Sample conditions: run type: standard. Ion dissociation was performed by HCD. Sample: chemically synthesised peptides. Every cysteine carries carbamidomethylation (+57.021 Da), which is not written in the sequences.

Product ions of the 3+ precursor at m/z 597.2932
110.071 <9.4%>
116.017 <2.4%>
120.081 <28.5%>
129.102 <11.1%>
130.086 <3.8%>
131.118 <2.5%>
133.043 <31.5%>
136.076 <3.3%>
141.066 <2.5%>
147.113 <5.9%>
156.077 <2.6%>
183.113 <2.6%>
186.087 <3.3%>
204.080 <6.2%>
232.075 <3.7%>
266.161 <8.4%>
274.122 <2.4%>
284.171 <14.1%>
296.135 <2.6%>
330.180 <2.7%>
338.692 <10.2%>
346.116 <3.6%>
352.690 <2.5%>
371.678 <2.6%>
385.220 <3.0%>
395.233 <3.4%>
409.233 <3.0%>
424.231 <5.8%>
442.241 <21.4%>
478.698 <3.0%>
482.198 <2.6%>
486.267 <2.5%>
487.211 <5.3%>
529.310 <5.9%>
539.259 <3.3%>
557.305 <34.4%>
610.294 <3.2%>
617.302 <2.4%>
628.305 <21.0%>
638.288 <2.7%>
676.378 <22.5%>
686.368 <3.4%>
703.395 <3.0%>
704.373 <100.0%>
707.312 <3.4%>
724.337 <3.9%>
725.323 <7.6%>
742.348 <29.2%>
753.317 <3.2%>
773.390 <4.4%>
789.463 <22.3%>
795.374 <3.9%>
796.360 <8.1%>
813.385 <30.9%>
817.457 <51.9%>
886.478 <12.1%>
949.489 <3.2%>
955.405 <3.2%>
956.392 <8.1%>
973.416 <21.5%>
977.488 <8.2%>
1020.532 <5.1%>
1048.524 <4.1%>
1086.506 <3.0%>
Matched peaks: y1 +K 147.113; y2 +H 284.171; y3 +T 385.220; y4 +G 442.241; y6 +AD 628.305; y7 +N 742.348; y7^2+ 371.678; y8 +A 813.385; y9 +C 973.416; y9^2+ 487.211; y10 +L 1086.506; b4 486.267; b5 +A 557.305; b6 +F 704.373; b6^2+ 352.690; b7 +L 817.457; b7^2+ 409.233; b8 +C 977.488; b9 +A 1048.524; b11^2+ +NA 617.302; y1-H2O 129.102; y1-NH3 130.086; y2-H2O 266.161; y4-H2O 424.231; y5-H2O 539.259; y6-H2O 610.294; y7-H2O 724.337; y7-NH3 725.323; y8-H2O 795.374; y8-NH3 796.360; y9-H2O 955.405; y9-NH3 956.392; y9-NH3^2+ 478.698; b6-H2O 686.368; a5 529.310; a6 676.378; a7 789.463; a8 949.489; a9 1020.532; int(AN) 186.087; int(CA-CO) 204.080; int(CA) 232.075; int(LC) 274.122; int(GTH) 296.135; int(CAN) 346.116; imm(H) 110.071; imm(F) 120.081; imm(C(cam)) 133.043
Candidates:
- ERLSAFLCANADGTHK, 98%
PTMs: only the fixed ones | Chemical formula: C75H120N24O25S | Error: +0.0 ppm | Matched intensity: 90% | Bond coverage: 12 of 15 | Neutral mass: 1788.858 Da | Order taken from the database: E1-S4